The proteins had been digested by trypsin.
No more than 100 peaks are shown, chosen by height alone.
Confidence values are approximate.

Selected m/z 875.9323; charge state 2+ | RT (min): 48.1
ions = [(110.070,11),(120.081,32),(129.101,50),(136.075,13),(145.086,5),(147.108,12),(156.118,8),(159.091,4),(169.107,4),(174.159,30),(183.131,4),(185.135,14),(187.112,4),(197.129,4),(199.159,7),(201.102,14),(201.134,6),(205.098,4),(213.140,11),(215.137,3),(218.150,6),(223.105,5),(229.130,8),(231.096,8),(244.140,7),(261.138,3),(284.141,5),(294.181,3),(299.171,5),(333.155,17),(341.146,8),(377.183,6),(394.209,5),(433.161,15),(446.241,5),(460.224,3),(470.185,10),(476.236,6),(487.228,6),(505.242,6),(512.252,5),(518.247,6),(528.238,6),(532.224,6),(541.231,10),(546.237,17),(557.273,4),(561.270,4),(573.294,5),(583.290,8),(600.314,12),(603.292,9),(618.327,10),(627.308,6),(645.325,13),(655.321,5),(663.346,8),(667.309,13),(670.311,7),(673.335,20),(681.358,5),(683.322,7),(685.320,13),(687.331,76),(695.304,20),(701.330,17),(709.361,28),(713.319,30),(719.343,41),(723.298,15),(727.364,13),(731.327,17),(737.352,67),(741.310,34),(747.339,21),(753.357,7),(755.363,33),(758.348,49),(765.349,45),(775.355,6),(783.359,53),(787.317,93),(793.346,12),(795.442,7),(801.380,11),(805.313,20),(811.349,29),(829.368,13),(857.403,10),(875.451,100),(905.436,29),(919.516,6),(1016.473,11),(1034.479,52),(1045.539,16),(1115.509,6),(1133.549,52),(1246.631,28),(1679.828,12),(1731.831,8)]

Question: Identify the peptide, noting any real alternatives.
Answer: ATFGQLVEFAPNEEAK (secure)

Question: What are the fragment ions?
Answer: 120.081 imm F; 129.101 y1-H2O; 218.150 y2; 299.171 internal GQL; 333.155 internal FGQ; 341.146 internal PNE; 377.183 b4; 446.241 internal FGQL; 470.185 internal PNEE; 476.236 y4; 487.228 b5-H2O; 505.242 b5; 600.314 b6-H2O; 618.327 b6; 670.311 y6-NH3; 687.331 y6; 905.436 y8; 1016.473 y9-H2O; 1034.479 y9; 1133.549 y10; 1246.631 y11; 1679.828 y15

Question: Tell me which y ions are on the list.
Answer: y2, y4, y6, y8, y9, y10, y11 and y15.

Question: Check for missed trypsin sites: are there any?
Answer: Count: 0.

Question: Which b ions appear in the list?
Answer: b4, b5 and b6.